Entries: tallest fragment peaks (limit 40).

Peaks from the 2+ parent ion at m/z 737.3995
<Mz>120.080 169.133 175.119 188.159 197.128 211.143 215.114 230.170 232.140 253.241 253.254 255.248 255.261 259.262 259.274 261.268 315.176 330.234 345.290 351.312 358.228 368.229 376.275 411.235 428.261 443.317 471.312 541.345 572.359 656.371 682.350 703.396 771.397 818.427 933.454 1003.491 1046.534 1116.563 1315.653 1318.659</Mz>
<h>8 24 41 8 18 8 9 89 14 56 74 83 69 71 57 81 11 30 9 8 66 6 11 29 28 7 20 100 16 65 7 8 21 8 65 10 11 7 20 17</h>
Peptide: [TMT6plex]-QITMN[Deamidated]DLPVGR - almost certain
Modified residues: a TMT 6/10/11-plex tag on the N-terminus and deamidation on N5 | Elemental formula: C60[13C]4H109N16[15N]O20S | Theoretical neutral mass: 1472.7860 Da | Share of listed intensity explained: 54% | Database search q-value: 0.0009 | Stretches of unproven order: P8-V9
Peaks accounted for:
* 169.133 = internal-PV-CO
* 175.119 = y1
* 197.128 = internal-PV
* 211.143 = internal-LP
* 215.114 = y2-NH3
* 230.170 = cleaved tag
* 232.140 = y2
* 330.234 = a1
* 358.228 = b1
* 411.235 = y4-NH3
* 428.261 = y4
* 443.317 = a2
* 471.312 = b2
* 541.345 = y5
* 572.359 = b3
* 656.371 = y6
* 703.396 = b4
* 771.397 = y7
* 818.427 = b5
* 933.454 = b6
* 1003.491 = y9
* 1046.534 = b7
* 1116.563 = y10

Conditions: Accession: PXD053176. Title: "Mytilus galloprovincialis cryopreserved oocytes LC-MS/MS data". Sample: Mytilus galloprovincialis. Digestion protease: trypsin. MS used: LTQ Orbitrap Elite.